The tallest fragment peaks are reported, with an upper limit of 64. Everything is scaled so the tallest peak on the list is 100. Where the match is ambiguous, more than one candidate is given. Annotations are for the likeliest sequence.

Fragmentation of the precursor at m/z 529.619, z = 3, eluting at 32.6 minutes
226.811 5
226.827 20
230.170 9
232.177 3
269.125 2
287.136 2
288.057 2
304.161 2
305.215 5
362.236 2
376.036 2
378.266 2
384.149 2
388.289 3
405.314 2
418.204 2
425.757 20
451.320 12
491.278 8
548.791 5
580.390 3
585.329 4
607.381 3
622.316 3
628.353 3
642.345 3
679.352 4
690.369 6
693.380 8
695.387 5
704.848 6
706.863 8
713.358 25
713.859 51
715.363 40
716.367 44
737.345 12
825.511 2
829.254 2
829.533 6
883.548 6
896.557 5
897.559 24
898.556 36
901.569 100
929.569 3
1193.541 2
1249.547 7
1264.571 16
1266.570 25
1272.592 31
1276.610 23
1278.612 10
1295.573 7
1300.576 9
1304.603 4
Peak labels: 287.136 (y2-NH3), 304.161 (y2), 305.215 (tag ion), 362.236 (b1), 418.204 (y3), 425.757 (y4^2), 491.278 (b2), 548.791 (y6^2), 585.329 (b5^2), 622.316 (b3), 642.345 (b6^2), 737.345 (b4)
Candidate peptides:
  (tmtpro)-GEMDK(tmtpro)NER, 90%
Monoisotopic mass: 1585.8379 Da | Cleavages seen: 6 of 7 | Species: Bdellovibrio bacteriovorus | Measured neutral mass: 1585.835 Da | Residues whose order the peaks leave open: E7-R8

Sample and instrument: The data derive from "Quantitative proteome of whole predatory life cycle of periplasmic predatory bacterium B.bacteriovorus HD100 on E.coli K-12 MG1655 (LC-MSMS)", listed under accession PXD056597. Species sampled: Bdellovibrio bacteriovorus HD100. Recorded for this sample: strain: HD100 and K-12 MG1655; material: cell pellet; genotype: wild type; medium: Ca/HEPES buffer. The proteins were cleaved with trypsin. The mass spectrometer was Orbitrap Fusion Lumos.